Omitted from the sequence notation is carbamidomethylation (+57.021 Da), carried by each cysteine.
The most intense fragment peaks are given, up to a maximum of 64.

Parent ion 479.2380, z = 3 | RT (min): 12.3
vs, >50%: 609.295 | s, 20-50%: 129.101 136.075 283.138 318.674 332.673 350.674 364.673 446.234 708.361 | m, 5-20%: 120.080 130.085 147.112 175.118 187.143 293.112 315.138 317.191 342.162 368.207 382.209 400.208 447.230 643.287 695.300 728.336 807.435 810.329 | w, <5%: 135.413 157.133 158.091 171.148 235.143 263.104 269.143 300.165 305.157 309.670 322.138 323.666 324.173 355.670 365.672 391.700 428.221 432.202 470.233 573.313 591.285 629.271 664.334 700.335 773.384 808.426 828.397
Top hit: HKSEM(+15.99)VVYEAAR
Match confidence: 99%
Modifications: oxidation on M5 | Molecular formula: C61H98N18O20S | Calculated mass: 1434.6925 Da | Error: -0.3 ppm | Share of listed intensity explained: 46% | Bonds covered: 6 of 11 | Source protein: Probable coatomer subunit gamma (copg-1, Q22498) | Position in protein: 256-267 | Organism: Caenorhabditis elegans | Neutral mass: 1434.692 Da | Order not fixed by the main ion series: H1-M5
Matched peaks:
y5 609.295
y6 708.361
y4 446.234
b6^2 364.673
immonium Y 136.075
y1 175.118
y3 317.191
b6 728.336
b5^2 315.138
internal YE 293.112
y7 807.435
y4-H2O 428.221
b5 629.271
y5^2 305.157
y5-H2O 591.285
y3-NH3 300.165
b6-H2O^2 355.670
y1-NH3 158.091

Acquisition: The sample derives from Caenorhabditis elegans. Experimental condition: material: embryos; treatment: heat stress (26 °C); extract: GFP-Trap immunoprecipitation. Cleavage enzyme: trypsin. Run on Orbitrap Exploris 480, fragmented with HCD.